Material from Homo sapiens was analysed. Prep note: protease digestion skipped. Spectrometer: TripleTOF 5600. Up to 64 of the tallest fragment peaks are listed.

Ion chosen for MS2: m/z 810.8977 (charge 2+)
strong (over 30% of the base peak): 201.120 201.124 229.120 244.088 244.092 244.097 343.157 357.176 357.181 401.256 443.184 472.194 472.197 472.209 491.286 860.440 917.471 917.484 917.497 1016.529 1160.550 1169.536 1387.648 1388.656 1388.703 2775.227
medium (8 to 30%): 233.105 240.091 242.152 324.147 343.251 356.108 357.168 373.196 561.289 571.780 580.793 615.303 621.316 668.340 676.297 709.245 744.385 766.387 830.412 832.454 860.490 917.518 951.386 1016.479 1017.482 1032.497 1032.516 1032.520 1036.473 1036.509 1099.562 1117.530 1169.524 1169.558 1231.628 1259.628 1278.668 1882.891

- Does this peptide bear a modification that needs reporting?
  No, none.

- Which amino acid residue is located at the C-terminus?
  D, that is, aspartate.

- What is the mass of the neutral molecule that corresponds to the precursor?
  In daltons, 1619.781, from (m/z − 1.00728) × 2.

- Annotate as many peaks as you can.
  233.11 = y2 +VD; 1036.51 = y9; 229.12 = b2 +DI; 357.18 = b3 +Q; 472.21 = b4 +D; 860.44 = b7 +LKF; 917.47 = b8 +G; 1016.53 = b9 +V; 1388.66 = b12 +EQD; 744.39 = b13++ +V; 201.12 = a2; 832.45 = a7; 343.16 = internal QDV; 472.20 = internal VEQD

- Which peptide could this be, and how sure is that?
  DIQDLKFGVEQDVD
Probability: 99%
Apparently also in the isolation window: DLRSWTAADTAAQIT (2+, m/z 810.41): 830.41 = b7; 1016.48 = b9; 1117.53 = b10; 1387.65 = b13